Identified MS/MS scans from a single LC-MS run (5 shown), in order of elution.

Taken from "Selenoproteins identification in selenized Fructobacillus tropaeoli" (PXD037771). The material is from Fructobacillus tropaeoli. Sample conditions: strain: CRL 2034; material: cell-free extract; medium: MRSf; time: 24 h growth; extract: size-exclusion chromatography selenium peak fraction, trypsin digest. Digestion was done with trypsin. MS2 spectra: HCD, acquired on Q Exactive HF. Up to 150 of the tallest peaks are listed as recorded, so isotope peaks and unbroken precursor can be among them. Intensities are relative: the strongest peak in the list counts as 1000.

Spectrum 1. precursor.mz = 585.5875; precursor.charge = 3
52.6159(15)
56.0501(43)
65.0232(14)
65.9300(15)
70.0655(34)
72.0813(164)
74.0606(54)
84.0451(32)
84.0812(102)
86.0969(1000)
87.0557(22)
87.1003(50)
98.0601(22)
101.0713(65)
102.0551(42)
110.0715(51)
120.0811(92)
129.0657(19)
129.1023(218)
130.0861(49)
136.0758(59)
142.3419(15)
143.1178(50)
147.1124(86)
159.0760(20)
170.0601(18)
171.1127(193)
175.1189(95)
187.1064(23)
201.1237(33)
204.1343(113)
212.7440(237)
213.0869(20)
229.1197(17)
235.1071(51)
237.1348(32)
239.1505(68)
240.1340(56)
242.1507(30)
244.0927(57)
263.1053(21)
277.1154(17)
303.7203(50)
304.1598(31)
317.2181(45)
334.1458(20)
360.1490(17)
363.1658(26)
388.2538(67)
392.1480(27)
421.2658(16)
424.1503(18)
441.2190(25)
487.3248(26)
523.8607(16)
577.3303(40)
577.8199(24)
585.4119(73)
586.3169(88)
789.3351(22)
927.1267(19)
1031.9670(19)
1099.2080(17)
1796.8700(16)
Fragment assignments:
- 175.12: y1 +R
- 304.16: y2 +E
- 441.22: y3 +H
- 789.34: y6 +NSM[Oxidation]
- 171.11: b2 +LG
- 242.15: b3 +A
- 143.12: a2
- 101.07: int(GA-CO)
- 129.07: int(GA)
- 187.11: int(SV)
- 244.09: int(GAD)
- 334.15: int(M[Oxidation]SV)
- 392.15: int(DFE)
- 424.15: int(FEM[Oxidation])
- 72.08: V immonium
- 84.05: E-H2O immonium
- 86.10: L/I immonium
- 87.06: N immonium
- 102.06: E immonium
- 110.07: H immonium
- 120.08: F immonium
- 87.10: L/I immonium iso1
Shortlist:
* LGADFEM[Oxidation]SVNSM[Oxidation]HER, probability 0.90
PTMs: oxidation on M7 and oxidation on M12; Backbone bonds with an ion: 6 of 14; Measured neutral mass: 1753.741 Da

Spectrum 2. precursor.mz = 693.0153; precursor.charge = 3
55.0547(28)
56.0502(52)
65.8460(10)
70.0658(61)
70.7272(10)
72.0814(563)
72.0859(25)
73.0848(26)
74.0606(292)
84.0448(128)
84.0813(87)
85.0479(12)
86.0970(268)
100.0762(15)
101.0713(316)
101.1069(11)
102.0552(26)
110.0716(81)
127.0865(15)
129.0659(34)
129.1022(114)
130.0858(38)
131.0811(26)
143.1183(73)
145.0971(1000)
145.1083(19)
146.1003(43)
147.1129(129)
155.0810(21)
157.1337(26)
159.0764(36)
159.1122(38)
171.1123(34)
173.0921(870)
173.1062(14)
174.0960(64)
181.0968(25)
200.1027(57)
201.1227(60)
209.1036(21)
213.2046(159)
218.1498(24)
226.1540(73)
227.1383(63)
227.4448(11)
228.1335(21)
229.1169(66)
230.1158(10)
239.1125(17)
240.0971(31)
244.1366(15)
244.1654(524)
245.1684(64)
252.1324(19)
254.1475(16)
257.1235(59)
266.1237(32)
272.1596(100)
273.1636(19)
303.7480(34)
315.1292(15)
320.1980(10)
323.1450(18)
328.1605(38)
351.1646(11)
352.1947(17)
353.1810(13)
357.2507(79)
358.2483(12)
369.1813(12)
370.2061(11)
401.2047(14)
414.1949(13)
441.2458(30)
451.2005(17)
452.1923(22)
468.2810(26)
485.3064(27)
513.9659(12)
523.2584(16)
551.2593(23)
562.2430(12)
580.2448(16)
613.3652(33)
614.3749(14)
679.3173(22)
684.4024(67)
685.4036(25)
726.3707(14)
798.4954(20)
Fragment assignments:
- 147.11: y1 +K
- 74.06: y1²⁺
- 244.17: y2 +P
- 357.25: y3 +L
- 485.31: y4 +Q
- 613.37: y5 +Q
- 684.40: y6 +A
- 173.09: b2 +TA
- 272.16: b3 +V
- 401.20: b4 +E
- 129.10: y1-H2O
- 130.09: y1-NH3
- 226.15: y2-H2O
- 227.14: y2-NH3
- 468.28: y4-NH3
- 155.08: b2-H2O
- 254.15: b3-H2O
- 145.10: a2
- 143.12: int(AV-CO)
- 171.11: int(AV)
- 200.10: int(AQ)
- 201.12: int(VE-CO)
- 209.10: int(AH)
- 229.12: int(VE)
- 257.12: int(QQ)
- 266.12: int(HQ)
- 315.13: int(ENA)
- 323.15: int(NAH)
- 328.16: int(AQQ)
- 370.21: int(QQL)
- 414.19: int(AVEN)
- 441.25: int(LAQQ)
- 452.19: int(ENAH)
- 70.07: P immonium
- 72.08: V immonium
- 84.04: E-H2O immonium
- 84.08: K-NH3 immonium
- 86.10: L/I immonium
- 101.07: Q immonium
- 101.11: K immonium
- 102.06: E immonium
- 110.07: H immonium
- 73.08: V immonium iso1
- 85.05: E-H2O immonium iso1
- 146.10: a2 iso1
- 174.10: b2 iso1
- 245.17: y2 iso1
- 273.16: b3 iso1
- 685.40: y6 iso1
Shortlist:
* TAVENAHQEQGDLAQQLPK, probability 0.99
PTMs: none; Backbone bonds with an ion: 9 of 18; Measured neutral mass: 2076.024 Da

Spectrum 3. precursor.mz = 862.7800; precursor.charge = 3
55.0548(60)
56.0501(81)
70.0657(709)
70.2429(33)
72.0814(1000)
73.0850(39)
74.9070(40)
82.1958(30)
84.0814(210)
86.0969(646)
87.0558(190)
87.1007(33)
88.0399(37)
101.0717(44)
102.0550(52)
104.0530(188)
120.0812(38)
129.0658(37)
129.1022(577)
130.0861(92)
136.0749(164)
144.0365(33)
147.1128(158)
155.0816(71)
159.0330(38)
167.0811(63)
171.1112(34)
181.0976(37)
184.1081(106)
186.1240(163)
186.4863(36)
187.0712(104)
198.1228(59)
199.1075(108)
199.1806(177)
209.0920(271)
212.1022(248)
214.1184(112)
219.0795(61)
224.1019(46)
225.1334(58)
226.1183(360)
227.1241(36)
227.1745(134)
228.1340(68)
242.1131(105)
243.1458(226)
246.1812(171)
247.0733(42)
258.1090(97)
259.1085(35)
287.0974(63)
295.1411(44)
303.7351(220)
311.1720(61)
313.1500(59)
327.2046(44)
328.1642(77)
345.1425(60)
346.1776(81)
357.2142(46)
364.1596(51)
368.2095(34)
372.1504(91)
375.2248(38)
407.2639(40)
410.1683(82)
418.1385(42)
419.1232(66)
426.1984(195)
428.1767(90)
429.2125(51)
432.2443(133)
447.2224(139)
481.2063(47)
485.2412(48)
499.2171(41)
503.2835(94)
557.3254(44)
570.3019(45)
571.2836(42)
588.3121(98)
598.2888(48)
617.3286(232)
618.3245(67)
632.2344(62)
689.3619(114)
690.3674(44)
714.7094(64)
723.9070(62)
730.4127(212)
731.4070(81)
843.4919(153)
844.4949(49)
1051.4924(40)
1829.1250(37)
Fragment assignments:
- 147.11: y1 +K
- 246.18: y2 +V
- 375.22: y3 +E
- 432.24: y4 +G
- 503.28: y5 +A
- 617.33: y6 +N
- 730.41: y7 +I
- 843.49: y8 +I
- 243.15: b2 +NK
- 588.31: b5 +PTF
- 689.36: b6 +T
- 129.10: y1-H2O
- 130.09: y1-NH3
- 357.21: y3-H2O
- 225.13: b2-H2O
- 226.12: b2-NH3
- 570.30: b5-H2O
- 571.28: b5-NH3
- 87.06: a1
- 101.07: int(AG-CO)
- 129.07: int(AG)
- 171.11: int(PT-CO)
- 181.10: int(PT-H2O)
- 184.11: int(PN-CO)
- 186.12: int(NV-CO)
- 187.07: int(GE)
- 199.11: int(PT)
- 199.18: int(II-CO)
- 212.10: int(PN)
- 214.12: int(NV)
- 219.08: int(DM-CO)
- 227.17: int(II)
- 228.13: int(IN)
- 247.07: int(DM)
- 258.11: int(AGE)
- 287.10: int(GDN)
- 295.14: int(TPN-H2O)
- 311.17: int(PNV)
- 313.15: int(TPN)
- 327.20: int(KPT)
- 328.16: int(PTF-H2O)
- 346.18: int(PTF)
- 372.15: int(NAGE)
- 418.14: int(MGDN)
- 419.12: int(DMGD)
- 426.20: int(PNVD)
- 447.22: int(PTFT)
- 70.07: P immonium
- 72.08: V immonium
- 84.08: K-NH3 immonium
- 86.10: L/I immonium
- 88.04: D immonium
- 102.06: E immonium
- 104.05: M immonium
- 120.08: F immonium
- 73.09: V immonium iso1
- 87.10: L/I immonium iso1
- 227.12: b2-NH3 iso1
- 690.37: b6 iso1
- 844.49: y8 iso1
Shortlist:
* NKPTFTPNVDMGDNVIIINAGEVK, probability 0.90
PTMs: none; Backbone bonds with an ion: 11 of 23; Measured neutral mass: 2585.318 Da

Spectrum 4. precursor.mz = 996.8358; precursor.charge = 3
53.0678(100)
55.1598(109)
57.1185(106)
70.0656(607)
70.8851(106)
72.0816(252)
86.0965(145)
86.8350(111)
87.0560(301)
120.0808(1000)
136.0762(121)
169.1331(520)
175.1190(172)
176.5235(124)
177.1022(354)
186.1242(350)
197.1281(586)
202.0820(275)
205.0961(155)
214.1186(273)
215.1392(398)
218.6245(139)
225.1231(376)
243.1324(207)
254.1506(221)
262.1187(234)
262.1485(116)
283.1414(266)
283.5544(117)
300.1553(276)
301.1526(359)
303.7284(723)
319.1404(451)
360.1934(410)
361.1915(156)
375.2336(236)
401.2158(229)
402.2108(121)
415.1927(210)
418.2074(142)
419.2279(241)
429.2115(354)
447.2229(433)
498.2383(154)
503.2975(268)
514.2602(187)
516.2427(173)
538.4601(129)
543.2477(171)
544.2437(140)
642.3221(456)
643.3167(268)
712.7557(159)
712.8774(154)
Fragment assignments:
- 175.12: y1 +R
- 262.15: y2 +S
- 375.23: y3 +L
- 503.30: y4 +Q
- 243.13: b2 +EL
- 300.16: b3 +G
- 447.22: b4 +F
- 225.12: b2-H2O
- 429.21: b4-H2O
- 543.25: b5-H2O
- 544.24: b5-NH3
- 642.32: b6-H2O
- 643.32: b6-NH3
- 215.14: a2
- 419.23: a4
- 169.13: int(VP-CO)
- 177.10: int(GF-CO)
- 186.12: int(NV-CO)
- 197.13: int(VP)
- 202.08: int(SN)
- 205.10: int(GF)
- 214.12: int(NV)
- 262.12: int(FN)
- 283.14: int(PNA)
- 301.15: int(NVS)
- 319.14: int(GFN)
- 360.19: int(PVY)
- 415.19: int(NVSN)
- 418.21: int(GFNV)
- 70.07: P immonium
- 72.08: V immonium
- 86.10: L/I immonium
- 87.06: N immonium
- 120.08: F immonium
- 136.08: Y immonium
Shortlist:
* ELGFNVSNVPVYSPNAIAEHSM[Oxidation]IQLSR, probability 0.90
PTMs: oxidation on M22; Backbone bonds with an ion: 7 of 26; Measured neutral mass: 2987.486 Da

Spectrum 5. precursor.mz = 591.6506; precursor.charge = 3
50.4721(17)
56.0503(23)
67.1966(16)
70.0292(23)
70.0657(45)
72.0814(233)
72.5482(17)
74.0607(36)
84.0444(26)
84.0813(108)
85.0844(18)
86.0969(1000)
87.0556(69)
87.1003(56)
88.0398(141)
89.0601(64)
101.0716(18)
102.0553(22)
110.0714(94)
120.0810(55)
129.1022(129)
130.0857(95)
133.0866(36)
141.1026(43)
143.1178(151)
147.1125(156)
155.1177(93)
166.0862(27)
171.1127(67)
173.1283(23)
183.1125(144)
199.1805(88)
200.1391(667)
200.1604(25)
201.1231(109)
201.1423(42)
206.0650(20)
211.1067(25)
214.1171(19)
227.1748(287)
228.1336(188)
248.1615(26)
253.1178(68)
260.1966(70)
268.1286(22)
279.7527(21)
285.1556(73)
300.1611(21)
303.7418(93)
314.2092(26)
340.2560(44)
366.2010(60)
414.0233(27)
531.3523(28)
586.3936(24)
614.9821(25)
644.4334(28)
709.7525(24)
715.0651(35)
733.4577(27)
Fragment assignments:
- 147.11: y1 +K
- 74.06: y1²⁺
- 260.20: y2 +L
- 586.39: y6
- 733.46: y7 +F
- 228.13: b2 +NL
- 285.16: b3 +G
- 129.10: y1-H2O
- 130.09: y1-NH3
- 211.11: b2-NH3
- 268.13: b3-NH3
- 87.06: a1
- 200.14: a2
- 143.12: int(LG-CO)
- 171.11: int(LG)
- 173.13: int(LS-CO)
- 183.11: int(LS-H2O)
- 201.12: int(LS)
- 214.12: int(GGV)
- 72.08: V immonium
- 84.08: K-NH3 immonium
- 86.10: L/I immonium
- 88.04: D immonium
- 110.07: H immonium
- 120.08: F immonium
- 85.08: K-NH3 immonium iso1
- 87.10: L/I immonium iso1
- 201.14: a2 iso1
Shortlist:
* NLGLSDTAMHFLGGVLK, probability 0.90
PTMs: none; Backbone bonds with an ion: 6 of 16; Measured neutral mass: 1771.930 Da